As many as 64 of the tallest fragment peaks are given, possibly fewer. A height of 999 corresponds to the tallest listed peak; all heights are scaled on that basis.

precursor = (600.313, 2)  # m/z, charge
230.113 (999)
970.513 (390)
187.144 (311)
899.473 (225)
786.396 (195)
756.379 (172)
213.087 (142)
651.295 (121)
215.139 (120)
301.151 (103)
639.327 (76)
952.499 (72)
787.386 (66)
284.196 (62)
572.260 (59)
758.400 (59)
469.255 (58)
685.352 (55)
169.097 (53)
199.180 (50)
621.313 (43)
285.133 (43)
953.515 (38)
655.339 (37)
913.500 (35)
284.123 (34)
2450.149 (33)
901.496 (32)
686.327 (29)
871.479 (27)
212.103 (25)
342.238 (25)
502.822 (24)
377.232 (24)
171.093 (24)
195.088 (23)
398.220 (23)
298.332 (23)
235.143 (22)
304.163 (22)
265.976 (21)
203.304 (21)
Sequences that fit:
  TLTWHFIAPN, very high
Elemental formula: C58H82N14O14 | Calculated monoisotopic mass: 1198.6135 Da | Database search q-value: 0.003 | Observed mass: 1198.611 Da | Specificity: one end was not made by the enzyme
Peak assignments:
169.097: int(AP)
187.144: a2
212.103: y2-18
213.087: y2-17
215.139: b2
230.113: y2
284.123: y3-17
285.133: int(HF)
301.151: y3
398.220: int(HFI)
469.255: int(HFIA)
572.260: int(TWHF)
621.313: b5-18
639.327: b5
758.400: a6
786.396: b6
871.479: a7
899.473: b7
952.499: b8-18
970.513: b8

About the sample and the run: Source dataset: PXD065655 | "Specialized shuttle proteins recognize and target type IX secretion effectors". Derived from Flavobacterium johnsoniae. Experimental condition: strain: CJ1827 (streptomycin-resistant derivative of ATCC 17061); material: cell lysate; medium: Casitone Yeast Extract (CYE); extract: anti-GFP co-immunoprecipitation after DSSO cross-linking. Digestion: trypsin. The instrument was Q Exactive Plus. Fragment m/z values are singly charged equivalents where a charge could be assigned, and as recorded otherwise.